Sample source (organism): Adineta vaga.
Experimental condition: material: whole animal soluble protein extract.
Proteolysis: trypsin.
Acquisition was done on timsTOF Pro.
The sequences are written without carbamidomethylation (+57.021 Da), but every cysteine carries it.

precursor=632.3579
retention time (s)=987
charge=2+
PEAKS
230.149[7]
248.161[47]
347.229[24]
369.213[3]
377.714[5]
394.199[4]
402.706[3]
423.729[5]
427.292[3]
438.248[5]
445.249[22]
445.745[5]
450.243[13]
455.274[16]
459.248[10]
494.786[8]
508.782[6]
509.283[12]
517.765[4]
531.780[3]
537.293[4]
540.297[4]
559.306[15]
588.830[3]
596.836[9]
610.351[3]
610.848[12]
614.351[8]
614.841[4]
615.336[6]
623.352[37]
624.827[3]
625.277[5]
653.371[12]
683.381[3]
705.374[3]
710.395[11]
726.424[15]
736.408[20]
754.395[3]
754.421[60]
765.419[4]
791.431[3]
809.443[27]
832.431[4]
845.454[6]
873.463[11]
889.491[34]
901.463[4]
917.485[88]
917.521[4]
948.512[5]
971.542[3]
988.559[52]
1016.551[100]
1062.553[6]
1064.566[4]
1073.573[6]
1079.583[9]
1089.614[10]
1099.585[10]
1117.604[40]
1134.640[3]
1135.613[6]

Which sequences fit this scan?
ALNRPTTYVTK [confident]

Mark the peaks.
y2-H2O = 230.149; y2 = 248.161; y3 = 347.229; b7²⁺ = 377.714; b4-NH3 = 438.248; b8-H2O²⁺ = 450.243; b4 = 455.274; b8²⁺ = 459.248; b9²⁺ = 508.782; y9-NH3²⁺ = 531.780; y9²⁺ = 540.297; b10²⁺ = 559.306; y10²⁺ = 596.836; prec-H2O²⁺ = 623.352; b6 = 653.371; a7 = 726.424; b7-H2O = 736.408; b7 = 754.421; y7-H2O = 791.431; y7 = 809.443; a8 = 889.491; b8 = 917.485; y8-NH3 = 948.512; a9 = 988.559; b9 = 1016.551; y9-NH3 = 1062.553; y9 = 1079.583; b10-H2O = 1099.585; b10 = 1117.604

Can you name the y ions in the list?
y2, y3, y7, y9 and y10.